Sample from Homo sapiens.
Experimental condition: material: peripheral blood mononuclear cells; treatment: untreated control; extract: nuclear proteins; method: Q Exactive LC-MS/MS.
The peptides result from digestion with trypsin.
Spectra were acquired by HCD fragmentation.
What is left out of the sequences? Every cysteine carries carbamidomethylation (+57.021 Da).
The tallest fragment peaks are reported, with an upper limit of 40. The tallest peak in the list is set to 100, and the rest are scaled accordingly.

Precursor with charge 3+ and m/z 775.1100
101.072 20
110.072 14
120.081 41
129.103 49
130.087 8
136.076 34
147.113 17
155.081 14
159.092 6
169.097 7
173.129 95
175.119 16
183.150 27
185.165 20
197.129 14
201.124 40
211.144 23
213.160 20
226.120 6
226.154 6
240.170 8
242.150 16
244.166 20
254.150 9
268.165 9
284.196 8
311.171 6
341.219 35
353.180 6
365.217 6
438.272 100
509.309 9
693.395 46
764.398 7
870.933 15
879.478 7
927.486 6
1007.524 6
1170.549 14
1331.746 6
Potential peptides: {"VLAATAPTPGIPILQ[Deamidated]SVPSAPPPK": "85%", "something unlisted": "15%"}
PTMs: deamidation on Q15 | Molecular formula: C108H179N25O31 | Monoisotopic mass: 2322.3199 Da | Share of listed intensity explained: 45% | Bonds covered: 9 of 23 | Organism: Homo sapiens | Observed mass: 2322.308 Da | Stretches of unproven order: V1-L2, A4-I11, P12-V17, P18-S19
Fragment annotation: y1-H2O (129.10); y1-NH3 (130.09); y1 (147.11); a2 (185.17); b2 (213.16); y2-H2O (226.15); y2 (244.17); internal-PGI (268.17); b3 (284.20); y3 (341.22); internal-PTPG (353.18); internal-PGIP (365.22); y4 (438.27); y5 (509.31); y7 (693.40); y13 (1331.75)